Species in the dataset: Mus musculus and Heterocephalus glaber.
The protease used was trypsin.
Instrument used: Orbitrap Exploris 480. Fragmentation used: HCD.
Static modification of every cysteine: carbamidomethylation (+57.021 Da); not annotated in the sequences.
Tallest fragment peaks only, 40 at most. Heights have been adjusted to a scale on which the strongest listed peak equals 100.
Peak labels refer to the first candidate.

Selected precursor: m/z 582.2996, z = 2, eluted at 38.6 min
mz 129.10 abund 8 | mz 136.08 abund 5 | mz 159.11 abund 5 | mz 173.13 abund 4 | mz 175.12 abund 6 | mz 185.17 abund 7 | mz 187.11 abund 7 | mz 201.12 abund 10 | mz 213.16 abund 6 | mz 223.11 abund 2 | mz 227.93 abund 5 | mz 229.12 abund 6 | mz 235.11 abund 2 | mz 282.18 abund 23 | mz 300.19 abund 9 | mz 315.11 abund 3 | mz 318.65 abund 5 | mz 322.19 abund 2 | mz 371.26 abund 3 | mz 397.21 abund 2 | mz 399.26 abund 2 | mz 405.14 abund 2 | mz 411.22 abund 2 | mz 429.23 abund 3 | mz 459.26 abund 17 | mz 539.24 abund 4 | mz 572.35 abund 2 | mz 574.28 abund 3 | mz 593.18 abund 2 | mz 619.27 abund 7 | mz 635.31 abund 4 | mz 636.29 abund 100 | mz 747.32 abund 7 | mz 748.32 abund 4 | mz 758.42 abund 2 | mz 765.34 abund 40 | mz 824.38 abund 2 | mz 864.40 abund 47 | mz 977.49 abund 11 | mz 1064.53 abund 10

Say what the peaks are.
| m/z | ion |
|---|---|
| 175.12 | y1 +R |
| 322.19 | y2 +F |
| 539.24 | y4 +GC |
| 636.29 | y5 +P |
| 318.65 | y5(2+) |
| 765.34 | y6 +E |
| 864.40 | y7 +V |
| 977.49 | y8 +I |
| 1064.53 | y9 +S |
| 187.11 | b2 +VS |
| 300.19 | b3 +I |
| 399.26 | b4 +V |
| 619.27 | y5-NH3 |
| 747.32 | y6-H2O |
| 282.18 | b3-H2O |
| 159.11 | a2 |
| 371.26 | a4 |
| 173.13 | int. SI-CO |
| 185.17 | int. IV-CO |
| 201.12 | int. SI |
| 213.16 | int. IV |
| 229.12 | int. VE |
| 315.11 | int. PGC |
| 429.23 | int. SIVE |

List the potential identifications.
VSIVEPGCFR
Chance of being right: 99%
Next best: -

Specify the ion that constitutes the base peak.
The identity of the m/z 636.29 peak is y5: the last 5 residues (PGCFR), charge 1+.